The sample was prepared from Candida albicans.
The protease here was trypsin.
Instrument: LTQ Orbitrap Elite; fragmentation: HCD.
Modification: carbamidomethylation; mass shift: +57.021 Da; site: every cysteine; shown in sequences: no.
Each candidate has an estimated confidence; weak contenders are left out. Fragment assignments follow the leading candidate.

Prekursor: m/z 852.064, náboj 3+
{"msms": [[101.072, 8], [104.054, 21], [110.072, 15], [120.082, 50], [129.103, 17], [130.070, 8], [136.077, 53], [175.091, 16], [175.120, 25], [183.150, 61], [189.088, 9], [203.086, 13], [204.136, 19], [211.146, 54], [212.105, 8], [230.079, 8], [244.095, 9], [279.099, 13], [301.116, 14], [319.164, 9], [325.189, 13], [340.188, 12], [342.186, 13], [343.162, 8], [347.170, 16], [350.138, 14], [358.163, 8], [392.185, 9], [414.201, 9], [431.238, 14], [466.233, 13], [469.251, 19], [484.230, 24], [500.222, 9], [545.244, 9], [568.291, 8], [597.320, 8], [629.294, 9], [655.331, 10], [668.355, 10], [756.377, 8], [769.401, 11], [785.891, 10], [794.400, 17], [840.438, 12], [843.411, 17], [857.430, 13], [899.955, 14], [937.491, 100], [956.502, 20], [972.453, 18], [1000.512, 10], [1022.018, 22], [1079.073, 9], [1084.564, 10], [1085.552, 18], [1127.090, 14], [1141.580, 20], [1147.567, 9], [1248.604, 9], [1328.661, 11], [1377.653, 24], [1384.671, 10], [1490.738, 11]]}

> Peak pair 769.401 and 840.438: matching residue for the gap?
The difference is 71.037, which corresponds to alanine (A), residue mass 71.037.

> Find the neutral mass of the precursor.
2553.170 Da, where the mass equals 3 times (m/z − 1.00728).

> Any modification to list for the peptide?
The answer is no.

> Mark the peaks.
175.120 y1 +R
347.170 y3 +GD
484.230 y4 +H
597.320 y5 +I
668.355 y6 +A
769.401 y7 +T
840.438 y8 +A
937.491 y9 +P
469.251 y9++
1084.564 y10 +F
1141.580 y11 +G
1384.671 y13 +DQ
203.086 b2 +MA
545.244 b5 +DNL
175.091 a2
230.079 internal DN
244.095 internal DQ
279.099 internal DY
301.116 internal ADN
343.162 internal DNL
350.138 internal ADY
392.185 internal DYL
414.201 internal ADNL
101.072 imm. Q
104.054 imm. M
110.072 imm. H
120.082 imm. F
136.077 imm. Y

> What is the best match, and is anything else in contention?
MADNLADYLYDQGFPATAIHGDR
Confidence in the match: 0.99

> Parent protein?
ATP-dependent RNA helicase DED1 (DED1, Q5A4E2), residues 455 to 477.